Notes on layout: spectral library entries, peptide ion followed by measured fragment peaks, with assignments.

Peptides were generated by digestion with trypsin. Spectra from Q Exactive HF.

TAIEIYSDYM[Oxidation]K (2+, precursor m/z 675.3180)
101.071	33	?
110.071	24	?
120.081	59	?
129.102	73	y1-H2O
136.076	100	immonium Y
145.097	29	a2
147.113	40	y1
173.092	44	b2
185.128	16	int. AI
201.124	12	?
215.139	35	int. IE-CO
228.134	8	?
241.155	9	?
243.134	29	int. IE
249.159	21	int. IY-CO
259.074	9	?
265.118	10	?
277.154	8	int. IY
286.176	11	b3
293.113	13	?
301.187	7	?
415.218	10	b4
506.225	3	?
563.288	3	?
572.238	3	y4
595.272	9	y5-CH4SO
659.269	8	y5
727.336	4	?
758.329	10	y6-CH4SO
798.448	3	?
822.334	16	y6
871.419	8	y7-CH4SO
913.400	4	?
935.414	11	y7
945.412	3	?
1001.459	3	?
1021.491	3	?
1064.452	9	y8
1079.594	3	?
1177.549	3	y9
Posterior probability: 99%

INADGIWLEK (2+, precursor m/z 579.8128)
84.081	11	immonium K-NH3
86.097	100	immonium L/I
101.071	6	?
120.081	26	?
129.102	18	y1-H2O
136.076	22	?
147.113	10	y1
159.092	7	immonium W
173.128	8	?
187.144	5	?
199.180	4	?
200.139	5	a2
201.123	6	?
215.139	7	?
228.134	9	b2
249.160	5	?
258.144	2	y2-H2O
267.149	3	?
276.155	2	y2
286.140	1	int. DGI
294.181	1	?
300.171	2	int. IW
325.187	1	?
385.152	1	?
389.238	2	y3
436.712	1	?
575.318	3	y4
627.382	1	?
632.325	1	?
642.321	2	?
703.362	2	?
745.424	3	y6
860.453	2	y7
889.443	2	?
931.488	3	y8
1045.532	2	y9
Posterior probability: 99%

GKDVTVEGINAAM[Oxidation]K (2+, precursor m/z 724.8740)
101.071	5	?
120.081	12	?
129.102	100	y1-H2O
136.076	11	?
143.118	12	?
147.112	19	y1
169.097	9	b2-NH3
175.119	4	?
186.123	36	b2
199.107	4	?
228.134	4	int. IN
230.149	4	y2-CH4SO
249.160	9	?
272.124	4	?
283.140	17	b3-H2O
294.148	14	y2
301.150	31	b3
316.149	5	int. DVT
365.184	5	y3
371.192	12	?
382.208	4	b4-H2O
400.218	25	b4
436.222	5	y4
466.229	5	y9-NH3++
483.257	4	b5-H2O
501.265	5	b5
550.265	8	y5
600.334	4	b6
656.372	10	y7-CH4SO
692.874	14	precursor-CH4SO++
720.369	14	y7
785.414	12	y8-CH4SO
849.409	11	y8
884.483	9	y9-CH4SO
948.478	13	y9
985.524	15	y10-CH4SO
1049.527	16	y10
1084.595	5	y11-CH4SO
1199.629	9	y12-CH4SO
1263.621	10	y12
Posterior probability: 99%

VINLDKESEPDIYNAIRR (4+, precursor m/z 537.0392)
159.076	19	?
173.128	14	?
175.119	32	y1
183.113	15	?
185.165	100	a2
197.128	10	?
199.180	22	?
200.139	46	int. IN-CO
211.107	9	?
213.159	32	b2
226.118	13	?
228.134	29	int. IN
242.113	9	?
244.128	11	int. DK
260.197	14	?
299.061	44	?
327.202	9	b3
373.208	14	y9+++
453.269	54	y7++
484.256	14	?
510.784	15	y8++
531.280	9	?
559.309	58	y9++
569.289	11	y14+++
606.983	11	y15+++
610.310	12	?
639.657	17	?
645.331	35	?
661.350	17	?
667.346	41	y11++
682.691	11	y17+++
700.365	19	?
722.860	9	y12-H2O++
723.364	9	y12-H2O++ isotope
731.867	44	y12++
789.409	22	?
795.914	27	y13++
813.449	11	?
853.428	38	y14++
890.457	17	?
Posterior probability: 99%

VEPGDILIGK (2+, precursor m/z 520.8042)
72.081	61	immonium V
84.081	14	immonium K-NH3
86.097	100	immonium L/I
102.055	12	immonium E
120.081	30	?
129.102	20	y1-H2O
136.076	22	?
147.113	12	y1
157.133	12	?
173.092	10	?
183.113	8	?
200.139	24	?
201.123	49	a2
204.134	14	y2
228.134	6	?
229.118	22	b2
270.108	12	int. PGD
286.139	2	int. GDI
288.203	2	?
299.139	4	?
300.156	4	?
317.218	7	y3
355.197	5	a4
383.193	7	b4
406.747	41	y8++
430.302	4	y4
468.281	4	?
496.276	13	int. PGDIL
543.387	3	y5
609.358	3	int. PGDILI
629.372	3	?
657.404	7	?
667.340	3	?
714.354	3	?
715.434	8	y7
742.455	2	?
770.487	4	?
812.487	16	y8
857.484	7	?
928.520	4	?
Posterior probability: 99%